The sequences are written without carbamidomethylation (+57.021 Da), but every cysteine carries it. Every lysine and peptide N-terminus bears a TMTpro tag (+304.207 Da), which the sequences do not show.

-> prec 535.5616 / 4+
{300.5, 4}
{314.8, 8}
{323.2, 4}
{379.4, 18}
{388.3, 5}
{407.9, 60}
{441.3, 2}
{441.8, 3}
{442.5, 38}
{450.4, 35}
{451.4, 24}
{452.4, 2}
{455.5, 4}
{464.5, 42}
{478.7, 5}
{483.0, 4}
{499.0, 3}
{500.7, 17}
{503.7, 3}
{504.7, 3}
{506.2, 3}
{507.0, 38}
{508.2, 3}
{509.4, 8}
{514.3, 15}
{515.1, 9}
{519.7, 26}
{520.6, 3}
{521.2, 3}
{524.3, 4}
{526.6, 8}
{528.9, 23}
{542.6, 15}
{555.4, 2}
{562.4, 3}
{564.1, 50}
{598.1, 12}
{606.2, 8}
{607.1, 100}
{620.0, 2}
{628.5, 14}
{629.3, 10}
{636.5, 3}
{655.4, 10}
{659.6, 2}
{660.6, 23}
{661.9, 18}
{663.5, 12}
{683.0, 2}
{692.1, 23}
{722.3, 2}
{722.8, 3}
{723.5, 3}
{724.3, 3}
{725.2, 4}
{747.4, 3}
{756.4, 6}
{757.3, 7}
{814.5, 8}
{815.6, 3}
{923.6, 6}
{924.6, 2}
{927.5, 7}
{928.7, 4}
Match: HGEEGIEAEKK
Assignment confidence: 0.99
Precursor mass error: +0.9 ppm; Bond coverage: 8 of 10; Taxon: Mus musculus; Observed mass: 2138.217 Da
Explained peaks: y3++ (507.0), y4++ (542.6), y5++ (607.1), y6++ (663.5), y7++ (692.1), b1 (442.5), b3 (628.5), b4++ (379.4), b5 (814.5), b5++ (407.9), b6++ (464.5), b7++ (528.9), b9++ (629.3), y5-H2O++ (598.1), b10+++ or b8++ (564.1), b5 M+1 (815.6)

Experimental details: The sample originates from Mus musculus. Sample conditions: material: retina; mixed conditions: nine mouse strains at 4, 12 and 18 months, both sexes, plus pooled carrier channel. Enzymatic digestion was performed using trypsin. Spectra were acquired by CID fragmentation; the instrument was Orbitrap Eclipse. Fragment masses are of low resolution, good to about 0.5 m/z.